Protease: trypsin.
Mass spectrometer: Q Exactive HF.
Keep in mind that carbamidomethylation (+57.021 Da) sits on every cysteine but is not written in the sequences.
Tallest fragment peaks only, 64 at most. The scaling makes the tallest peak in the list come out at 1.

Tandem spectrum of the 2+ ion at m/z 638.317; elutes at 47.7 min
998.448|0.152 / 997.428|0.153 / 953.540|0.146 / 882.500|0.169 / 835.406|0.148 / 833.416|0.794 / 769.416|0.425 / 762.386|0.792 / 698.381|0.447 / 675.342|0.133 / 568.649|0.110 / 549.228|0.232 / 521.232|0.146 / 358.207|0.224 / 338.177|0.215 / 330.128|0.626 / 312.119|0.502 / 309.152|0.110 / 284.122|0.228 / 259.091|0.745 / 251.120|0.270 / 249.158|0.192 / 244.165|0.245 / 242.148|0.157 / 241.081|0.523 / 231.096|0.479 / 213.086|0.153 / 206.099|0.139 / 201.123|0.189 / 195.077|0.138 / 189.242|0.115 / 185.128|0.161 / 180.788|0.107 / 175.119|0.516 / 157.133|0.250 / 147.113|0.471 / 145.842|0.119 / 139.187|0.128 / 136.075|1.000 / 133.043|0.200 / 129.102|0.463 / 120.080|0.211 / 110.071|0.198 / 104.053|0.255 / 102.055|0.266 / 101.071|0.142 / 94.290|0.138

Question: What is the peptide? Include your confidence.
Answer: EEALASGLM(+15.99)NPK (high, 99%)

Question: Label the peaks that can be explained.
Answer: {"y(1)": 147.113, "y(2)": 244.165, "y(3)": 358.207, "y(6)": 675.342, "y(6)++": 338.177, "y(7)": 762.386, "y(8)": 833.416, "b(2)": 259.091, "b(3)": 330.128, "y(1)-H2O": 129.102, "y(7)-CH4SO": 698.381, "y(8)-CH4SO": 769.416, "y(9)-CH4SO": 882.500, "y(10)-CH4SO": 953.540, "b(2)-H2O": 241.081, "b(3)-H2O": 312.119, "a(1)": 102.055, "a(2)": 231.096, "int. AL-CO": 157.133, "int. AL": 185.128, "imm. M": 104.053}

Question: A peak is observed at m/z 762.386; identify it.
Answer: Peak m/z 762.386 -> y(7): the last 7 residues (SGLMNPK), charge 1+.

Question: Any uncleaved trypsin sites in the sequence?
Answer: No missed sites.